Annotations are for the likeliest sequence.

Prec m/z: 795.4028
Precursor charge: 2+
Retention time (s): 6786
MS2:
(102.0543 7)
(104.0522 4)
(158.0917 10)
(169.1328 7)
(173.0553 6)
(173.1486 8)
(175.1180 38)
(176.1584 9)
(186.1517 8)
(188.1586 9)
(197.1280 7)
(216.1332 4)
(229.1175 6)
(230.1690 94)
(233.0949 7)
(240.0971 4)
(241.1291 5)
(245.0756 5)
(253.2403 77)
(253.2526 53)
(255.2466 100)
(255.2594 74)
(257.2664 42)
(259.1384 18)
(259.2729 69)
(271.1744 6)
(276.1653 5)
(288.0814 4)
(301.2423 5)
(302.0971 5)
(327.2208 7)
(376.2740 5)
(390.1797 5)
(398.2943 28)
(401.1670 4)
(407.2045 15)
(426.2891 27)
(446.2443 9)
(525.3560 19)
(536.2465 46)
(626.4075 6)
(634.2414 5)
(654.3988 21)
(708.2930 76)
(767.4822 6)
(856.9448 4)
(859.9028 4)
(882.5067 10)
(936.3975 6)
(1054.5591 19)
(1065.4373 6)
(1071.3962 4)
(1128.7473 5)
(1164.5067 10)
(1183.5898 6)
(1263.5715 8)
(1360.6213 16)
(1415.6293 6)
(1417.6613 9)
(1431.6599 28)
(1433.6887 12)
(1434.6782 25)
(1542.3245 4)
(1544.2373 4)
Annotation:
m/z 175.1180: y1
m/z 276.1653: y2
m/z 407.2045: y3
m/z 536.2465: y4
m/z 708.2930: y6
m/z 936.3975: y8
m/z 1065.4373: y9
m/z 1164.5067: y10
m/z 1263.5715: y11
m/z 327.2208: b1
m/z 426.2891: b2
m/z 525.3560: b3
m/z 654.3988: b4
m/z 767.4822: b5
m/z 882.5067: b6
m/z 1054.5591: b8
m/z 1183.5898: b9
m/z 158.0917: y1-17
m/z 259.1384: y2-17
m/z 390.1797: y3-17
m/z 634.2414: y5-17
m/z 398.2943: a2
m/z 626.4075: a4
m/z 288.0814: DGD internal
m/z 302.0971: GDE internal
m/z 401.1670: LDGD internal
m/z 102.0543: imm(E)
m/z 104.0522: imm(M)
m/z 230.1690: whole tag
What it could be:
#1 [TMT6plex]-PVVELDGDEMTR: almost certain
Explained intensity: 44% | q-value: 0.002 | Cleavage: one end was not made by the enzyme | Order not fixed by the main ion series: G7-D8

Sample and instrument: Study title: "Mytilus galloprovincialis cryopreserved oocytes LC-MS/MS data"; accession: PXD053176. The sample derives from Mytilus galloprovincialis. The proteins had been digested by trypsin. The instrument in this experiment was LTQ Orbitrap Elite.